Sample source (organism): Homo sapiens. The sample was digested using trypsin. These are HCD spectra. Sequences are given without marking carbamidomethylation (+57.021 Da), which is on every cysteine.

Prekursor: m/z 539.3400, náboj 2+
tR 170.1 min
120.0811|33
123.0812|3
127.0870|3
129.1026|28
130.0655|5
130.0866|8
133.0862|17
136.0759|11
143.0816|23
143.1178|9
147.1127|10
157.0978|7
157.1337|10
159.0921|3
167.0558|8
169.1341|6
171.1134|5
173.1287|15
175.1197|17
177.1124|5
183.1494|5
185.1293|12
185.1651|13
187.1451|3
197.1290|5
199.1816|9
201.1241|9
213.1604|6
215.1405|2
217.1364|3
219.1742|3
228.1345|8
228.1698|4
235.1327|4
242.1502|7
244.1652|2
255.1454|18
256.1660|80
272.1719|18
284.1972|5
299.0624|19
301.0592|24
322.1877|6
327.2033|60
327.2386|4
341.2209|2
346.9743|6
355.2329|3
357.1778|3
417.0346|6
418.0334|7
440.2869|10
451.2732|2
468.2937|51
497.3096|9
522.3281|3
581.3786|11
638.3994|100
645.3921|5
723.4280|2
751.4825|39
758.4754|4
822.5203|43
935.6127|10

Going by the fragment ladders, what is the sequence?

The precursor's neutral mass is 1076.665 Da, given m/z 539.3400 and charge 2+.

y ladder (C-terminus first), start = water + proton (19.018):
y1 175.1197: +156.1019 = R
y2 272.1719: +97.0522 = P
y4 468.2937: +196.1218 = possibly P + V (order not shown)
y5 581.3786: +113.0849 = L/I
y6 638.3994: +57.0208 = G
y7 751.4825: +113.0831 = L/I
y8 822.5203: +71.0378 = A
y9 935.6127: +113.0924 = L/I
Gap between the last y ion and the whole peptide (MH+): 142.06 = a gap consistent with A + A

Take a proton (1.007) as the start and read the b series from the N-terminus:
b? 143.0816: +142.0743 = a gap consistent with A + A
b? 256.1660: +113.0844 = L/I
b? 327.2033: +71.0373 = A
b? 440.2869: +113.0836 = L/I
b? 497.3096: +57.0227 = G

So far the sequence reads [gap 142.0743]LALGL[gap 196.1218]PR, with masses in place of the unread parts. Read L as L or I.

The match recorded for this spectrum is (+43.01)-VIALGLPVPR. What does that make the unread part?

(+43.01)-V weighs 142.074, for the gap of 142.0743.
PV weighs 196.121, for the gap of 196.1218.
The peptide's calculated mass is 1076.671 Da.

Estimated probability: 0.99
Fragment assignments:
143.0816	b1
143.1178	internal LG-CO
157.1337	internal IA-CO
169.1341	internal PV-CO
171.1134	internal LG
175.1197	y1
185.1293	internal IA
197.1290	internal PV
228.1698	a2
242.1502	internal ALG
255.1454	y2-NH3
256.1660	b2
272.1719	y2
284.1972	internal LGL
327.2033	b3
355.2329	internal IALG
440.2869	b4
468.2937	y4
497.3096	b5
581.3786	y5
638.3994	y6
751.4825	y7
822.5203	y8
935.6127	y9